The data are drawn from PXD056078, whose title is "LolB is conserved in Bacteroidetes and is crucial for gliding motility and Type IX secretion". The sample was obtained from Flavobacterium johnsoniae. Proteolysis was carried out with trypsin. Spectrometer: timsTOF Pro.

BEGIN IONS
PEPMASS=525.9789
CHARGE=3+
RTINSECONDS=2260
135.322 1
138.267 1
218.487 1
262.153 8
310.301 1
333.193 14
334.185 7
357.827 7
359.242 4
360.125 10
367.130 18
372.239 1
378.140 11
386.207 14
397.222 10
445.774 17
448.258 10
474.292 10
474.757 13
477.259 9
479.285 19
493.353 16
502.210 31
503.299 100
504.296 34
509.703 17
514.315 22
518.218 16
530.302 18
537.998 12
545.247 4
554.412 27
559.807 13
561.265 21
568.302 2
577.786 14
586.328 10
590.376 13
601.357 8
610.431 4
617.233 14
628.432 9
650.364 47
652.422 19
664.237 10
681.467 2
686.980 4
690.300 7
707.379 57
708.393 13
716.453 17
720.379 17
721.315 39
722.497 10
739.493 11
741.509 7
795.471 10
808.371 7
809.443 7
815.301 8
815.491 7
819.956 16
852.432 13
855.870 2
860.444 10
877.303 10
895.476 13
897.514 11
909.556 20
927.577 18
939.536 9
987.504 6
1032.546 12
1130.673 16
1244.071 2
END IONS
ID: KVLVIGASTGFGLASR (confidence 0.99)
Molecular formula: C71H122N20O20
Precursor error: +0.3 ppm
Intensity explained: 29%
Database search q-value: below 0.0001
Protein: Enoyl-[acyl-carrier-protein] reductase [NADH] (fabV, A5FE91)
Precursor neutral mass: 1574.915 Da
Peak labels: 262.153: y(2); 333.193: y(3); 503.299: y(5); 650.364: y(6); 707.379: y(7); 895.476: y(9); 610.431: b(6); 681.467: b(7); 1130.673: b(12); 474.757: y(10)-H2O^2; 559.807: y(12)-H2O^2; 909.556: b(10)-NH3